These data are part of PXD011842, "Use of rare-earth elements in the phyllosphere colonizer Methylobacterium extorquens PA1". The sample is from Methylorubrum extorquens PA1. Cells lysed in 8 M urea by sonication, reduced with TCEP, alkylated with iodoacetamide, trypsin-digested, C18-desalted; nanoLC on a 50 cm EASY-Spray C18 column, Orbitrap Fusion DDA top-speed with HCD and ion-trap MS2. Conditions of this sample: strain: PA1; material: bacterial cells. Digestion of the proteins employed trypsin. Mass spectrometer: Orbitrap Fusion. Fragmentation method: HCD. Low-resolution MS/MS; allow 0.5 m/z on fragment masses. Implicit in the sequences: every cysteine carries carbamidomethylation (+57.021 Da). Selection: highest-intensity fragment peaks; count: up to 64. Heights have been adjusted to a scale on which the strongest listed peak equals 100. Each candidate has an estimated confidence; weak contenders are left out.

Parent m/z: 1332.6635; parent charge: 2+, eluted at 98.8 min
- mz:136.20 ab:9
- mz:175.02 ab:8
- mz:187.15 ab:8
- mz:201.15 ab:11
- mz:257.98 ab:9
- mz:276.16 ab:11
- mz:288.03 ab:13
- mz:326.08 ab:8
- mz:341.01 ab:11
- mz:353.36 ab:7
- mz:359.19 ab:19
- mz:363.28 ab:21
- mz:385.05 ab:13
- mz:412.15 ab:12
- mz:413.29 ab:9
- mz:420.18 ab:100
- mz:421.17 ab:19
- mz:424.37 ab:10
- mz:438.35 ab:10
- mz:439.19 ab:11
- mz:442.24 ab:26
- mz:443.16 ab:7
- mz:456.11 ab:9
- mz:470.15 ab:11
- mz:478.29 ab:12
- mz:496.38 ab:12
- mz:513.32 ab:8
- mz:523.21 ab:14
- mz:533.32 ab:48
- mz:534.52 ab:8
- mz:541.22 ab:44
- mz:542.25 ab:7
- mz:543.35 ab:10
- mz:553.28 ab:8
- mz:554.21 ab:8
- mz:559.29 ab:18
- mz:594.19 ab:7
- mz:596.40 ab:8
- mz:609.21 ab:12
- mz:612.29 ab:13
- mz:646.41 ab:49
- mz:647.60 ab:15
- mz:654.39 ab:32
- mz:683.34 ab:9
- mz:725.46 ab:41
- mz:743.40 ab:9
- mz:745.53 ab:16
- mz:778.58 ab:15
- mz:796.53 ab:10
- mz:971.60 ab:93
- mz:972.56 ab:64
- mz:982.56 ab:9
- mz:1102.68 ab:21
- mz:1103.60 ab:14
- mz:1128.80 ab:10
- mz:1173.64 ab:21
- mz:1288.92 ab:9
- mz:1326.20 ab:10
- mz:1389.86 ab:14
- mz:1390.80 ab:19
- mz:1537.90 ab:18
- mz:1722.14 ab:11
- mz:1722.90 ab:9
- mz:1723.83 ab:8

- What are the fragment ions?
  y1 175.02, y2 276.16, y3 363.28, y4 420.18, y5 533.32, y6 646.41, y7 745.53, y9 971.60, y10 1102.68, y11 1173.64, y13 1389.86, b3 288.03, b4 359.19, b6 559.29, b8 743.40, b5-H2O 442.24, b6-H2O 541.22, b7-H2O 654.39, b8-H2O 725.46, b9-H2O 796.53, b11-H2O 982.56, y4 M+1 421.17, y5 M+1 534.52, y6 M+1 647.60, y9 M+1 972.56, y10 M+1 1103.60

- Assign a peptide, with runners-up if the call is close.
  TGEATVLAAEGQFTDAMPEVLIGSTR (very high)

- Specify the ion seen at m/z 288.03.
  m/z 288.03: b3, the first 3 residues (TGE), charge 1+.

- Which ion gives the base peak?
  The ion at m/z 420.18 is y4, corresponding to the last 4 residues (GSTR), charge 1+.

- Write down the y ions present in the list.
  y1, y2, y3, y4, y5, y6, y7, y9, y10, y11 and y13.